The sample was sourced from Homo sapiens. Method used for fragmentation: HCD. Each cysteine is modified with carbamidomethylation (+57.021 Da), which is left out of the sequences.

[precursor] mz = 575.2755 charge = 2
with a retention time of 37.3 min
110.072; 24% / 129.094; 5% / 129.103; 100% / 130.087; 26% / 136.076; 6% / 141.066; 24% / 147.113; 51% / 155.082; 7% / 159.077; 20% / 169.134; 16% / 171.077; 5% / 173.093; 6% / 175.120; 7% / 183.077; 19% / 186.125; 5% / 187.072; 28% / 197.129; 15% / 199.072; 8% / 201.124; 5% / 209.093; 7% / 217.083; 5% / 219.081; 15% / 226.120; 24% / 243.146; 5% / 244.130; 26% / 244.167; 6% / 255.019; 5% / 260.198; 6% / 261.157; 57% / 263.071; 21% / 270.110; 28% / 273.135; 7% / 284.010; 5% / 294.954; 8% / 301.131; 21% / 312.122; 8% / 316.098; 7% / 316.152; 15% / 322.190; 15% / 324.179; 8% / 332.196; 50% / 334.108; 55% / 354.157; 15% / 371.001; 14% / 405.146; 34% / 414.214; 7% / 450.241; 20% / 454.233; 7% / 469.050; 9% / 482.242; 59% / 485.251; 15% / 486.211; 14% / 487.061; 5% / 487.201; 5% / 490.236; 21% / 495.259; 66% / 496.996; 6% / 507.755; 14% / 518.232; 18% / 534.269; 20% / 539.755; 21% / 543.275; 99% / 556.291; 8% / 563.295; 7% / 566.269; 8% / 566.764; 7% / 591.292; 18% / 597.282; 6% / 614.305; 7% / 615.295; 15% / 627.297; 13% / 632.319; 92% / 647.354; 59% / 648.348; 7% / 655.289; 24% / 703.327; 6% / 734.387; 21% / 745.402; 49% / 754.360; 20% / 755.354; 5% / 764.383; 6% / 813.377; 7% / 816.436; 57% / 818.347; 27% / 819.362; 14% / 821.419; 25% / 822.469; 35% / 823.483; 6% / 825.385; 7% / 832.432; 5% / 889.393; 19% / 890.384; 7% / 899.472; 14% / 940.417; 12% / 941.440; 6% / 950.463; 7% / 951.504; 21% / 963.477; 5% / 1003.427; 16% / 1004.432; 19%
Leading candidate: ADM[+15.9949]ALHYANK (near certain)
Formula: C49H76N14O16S
Calculated monoisotopic mass: 1148.5284 Da
Protein: T-complex protein 1 subunit theta (CCT8, P50990)
Position in protein: 298-307
Protein's organism: Homo sapiens
Observed mass: 1148.536 Da
Stretches of unproven order: none
Peak annotations:
* 147.11 = y1
* 261.16 = y2
* 332.20 = y3
* 495.26 = y4
* 632.32 = y5
* 745.40 = y6
* 816.44 = y7
* 963.48 = y8
* 482.24 = y8(2+)
* 539.76 = y9(2+)
* 187.07 = b2
* 334.11 = b3
* 405.15 = b4
* 518.23 = b5
* 655.29 = b6
* 818.35 = b7
* 889.39 = b8
* 1003.43 = b9
* 129.10 = y1-H2O
* 130.09 = y1-NH3
* 243.15 = y2-H2O
* 244.13 = y2-NH3
* 615.30 = y5-NH3
* 899.47 = y8-CH4SO
* 450.24 = y8-CH4SO(2+)
* 507.76 = y9-CH4SO(2+)
* 270.11 = b3-CH4SO
* 316.10 = b3-H2O
* 454.23 = b5-CH4SO
* 591.29 = b6-CH4SO
* 754.36 = b7-CH4SO
* 159.08 = a2
* 490.24 = a5
* 627.30 = a6
* 543.28 = parent-CH4SO(2+)
* 566.27 = parent-H2O(2+)
* 566.76 = parent-NH3(2+)
* 219.08 = internal M[+15.9949]A
* 263.07 = internal DM[+15.9949]
* 273.14 = internal HY-CO
* 301.13 = internal HY
* 322.19 = internal ALH
* 414.21 = internal LHY
* 485.25 = internal ALHY
* 486.21 = internal HYAN
* 110.07 = immonium H
* 136.08 = immonium Y
* 1004.43 = b9 isotope